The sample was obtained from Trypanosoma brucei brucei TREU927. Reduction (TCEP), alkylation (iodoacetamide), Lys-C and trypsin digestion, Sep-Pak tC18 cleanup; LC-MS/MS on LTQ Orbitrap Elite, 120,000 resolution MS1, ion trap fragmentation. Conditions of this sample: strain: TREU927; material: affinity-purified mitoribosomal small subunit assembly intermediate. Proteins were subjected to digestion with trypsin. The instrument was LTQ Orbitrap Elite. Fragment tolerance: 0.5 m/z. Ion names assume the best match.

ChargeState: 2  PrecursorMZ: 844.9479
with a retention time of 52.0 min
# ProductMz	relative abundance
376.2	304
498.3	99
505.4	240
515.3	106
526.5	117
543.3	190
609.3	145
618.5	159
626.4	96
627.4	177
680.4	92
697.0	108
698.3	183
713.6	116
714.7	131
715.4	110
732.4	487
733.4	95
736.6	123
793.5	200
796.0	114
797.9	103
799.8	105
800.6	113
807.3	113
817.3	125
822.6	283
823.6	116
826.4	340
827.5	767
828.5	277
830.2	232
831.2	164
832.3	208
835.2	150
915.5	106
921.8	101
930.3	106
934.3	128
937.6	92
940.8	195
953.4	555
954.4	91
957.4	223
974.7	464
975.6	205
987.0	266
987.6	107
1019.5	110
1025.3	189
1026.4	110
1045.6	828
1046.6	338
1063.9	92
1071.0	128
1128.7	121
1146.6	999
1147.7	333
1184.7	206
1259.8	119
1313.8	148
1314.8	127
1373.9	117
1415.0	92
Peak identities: y10 = 1146.6, y9 = 1045.6, b8-NH3 or y7-H2O = 827.5, y6 = 732.4, y8 = 974.7, b8-H2O = 826.4, y9 M+1 = 1046.6, y10 M+1 = 1147.7, y3 = 376.2, y4 = 505.4, b9 or y8-NH3 = 957.4, b11 = 1184.7, y8 M+1 = 975.6, b5 = 543.3, b6-NH3 = 627.4, b12 = 1313.8, b12 M+1 = 1314.8, y11 = 1259.8, y12 = 1373.9, a5 = 515.3, b6-H2O = 626.4, y6 M+1 = 733.4
First choice: MLANLTAELNLETQK, probability 99%
Matched intensity: 52%; Cleavages seen: 8 of 14; Source protein: Kinteoplast poly(A) polymerase complex 1 subunit (Tb11.01.7510, Q381K1); Residues: 219-233; Protein's organism: Trypanosoma brucei; Measured neutral mass: 1687.881 Da